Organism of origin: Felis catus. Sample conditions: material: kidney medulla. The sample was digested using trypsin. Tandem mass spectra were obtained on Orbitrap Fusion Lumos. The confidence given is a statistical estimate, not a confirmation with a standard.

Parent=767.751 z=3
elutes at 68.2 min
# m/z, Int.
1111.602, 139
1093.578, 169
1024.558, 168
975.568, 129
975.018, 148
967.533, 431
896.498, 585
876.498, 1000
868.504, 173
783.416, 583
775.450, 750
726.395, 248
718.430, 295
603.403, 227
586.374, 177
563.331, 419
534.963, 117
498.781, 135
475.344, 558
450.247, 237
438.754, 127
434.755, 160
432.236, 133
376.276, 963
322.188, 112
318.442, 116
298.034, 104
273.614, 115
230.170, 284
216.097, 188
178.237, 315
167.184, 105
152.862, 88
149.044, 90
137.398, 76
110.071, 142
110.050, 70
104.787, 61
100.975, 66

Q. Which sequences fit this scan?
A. AGIAHLYGIAGSTNVTGDQVK[TMT6plex] - 99%

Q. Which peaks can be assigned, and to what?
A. y(6) at 876.498, y(1) at 376.276, y(5) at 775.450, b(9) at 896.498, b(8) at 783.416, y(2) at 475.344, b(10) at 967.533, b(6) at 563.331, y(4) at 718.430, tag ion at 230.170, b(7) at 726.395, b(5) at 450.247, y(3) at 603.403, int. TN at 216.097, y(3)-17 at 586.374, a(9) at 868.504, b(12)-18 at 1093.578, b(11) at 1024.558, immonium H at 110.071, b(5)-18 at 432.236, y(7) at 975.568, y(6)^2 at 438.754, int. IAH at 322.188

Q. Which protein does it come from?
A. Fructose-1,6-bisphosphatase 1 (FBP1, A0ABI7WF20), residues 52 to 72.

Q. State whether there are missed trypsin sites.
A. No missed cleavages.

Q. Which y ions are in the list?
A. y1, y2, y3, y4, y5, y6 and y7.